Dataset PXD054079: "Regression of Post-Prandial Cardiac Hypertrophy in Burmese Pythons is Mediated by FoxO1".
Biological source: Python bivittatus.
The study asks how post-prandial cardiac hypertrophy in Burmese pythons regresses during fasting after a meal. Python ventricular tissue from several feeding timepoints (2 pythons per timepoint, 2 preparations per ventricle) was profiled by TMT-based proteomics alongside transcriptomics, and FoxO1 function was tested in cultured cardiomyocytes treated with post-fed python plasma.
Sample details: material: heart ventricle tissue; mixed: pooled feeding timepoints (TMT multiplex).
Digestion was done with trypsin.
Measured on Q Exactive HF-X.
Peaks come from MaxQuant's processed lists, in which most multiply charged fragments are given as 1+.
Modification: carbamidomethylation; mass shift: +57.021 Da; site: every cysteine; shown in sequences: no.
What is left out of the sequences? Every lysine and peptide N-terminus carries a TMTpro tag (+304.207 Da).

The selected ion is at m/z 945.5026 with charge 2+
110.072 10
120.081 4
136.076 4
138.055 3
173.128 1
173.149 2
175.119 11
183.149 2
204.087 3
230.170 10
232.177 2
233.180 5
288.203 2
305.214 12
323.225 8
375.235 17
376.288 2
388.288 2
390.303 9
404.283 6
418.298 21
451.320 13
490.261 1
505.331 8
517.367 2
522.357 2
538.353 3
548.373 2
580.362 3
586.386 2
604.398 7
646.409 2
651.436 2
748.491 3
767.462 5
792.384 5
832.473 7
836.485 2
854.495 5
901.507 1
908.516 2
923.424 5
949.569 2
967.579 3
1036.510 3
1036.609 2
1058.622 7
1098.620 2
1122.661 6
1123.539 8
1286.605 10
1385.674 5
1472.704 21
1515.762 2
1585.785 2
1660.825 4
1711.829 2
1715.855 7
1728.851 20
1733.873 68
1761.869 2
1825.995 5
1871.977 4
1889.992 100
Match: ISVYSIMGGSTDSLR
Match confidence: 99%
Precursor error: +0.9 ppm
Intensity explained: 54%
Backbone bonds with an ion: 11 of 14
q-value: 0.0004
Source protein: Protein transport protein Sec31A (SEC31A, A0A9F5MZR7)
Residues the ladder does not order: G8-T11
Matched peaks: 175.119 is y1; 288.203 is y2; 375.235 is y3; 490.261 is y4; 792.384 is y8; 923.424 is y9; 1036.510 is y10; 1123.539 is y11; 1286.605 is y12; 1385.674 is y13; 1472.704 is y14; 418.298 is b1; 505.331 is b2; 604.398 is b3; 767.462 is b4; 854.495 is b5; 967.579 is b6; 1098.620 is b7; 1515.762 is b12; 586.386 is b3-H2O; 836.485 is b5-H2O; 949.569 is b6-H2O; 390.303 is a1; 1889.992 is p; 136.076 is Imm-Y; 305.214 is cleaved tag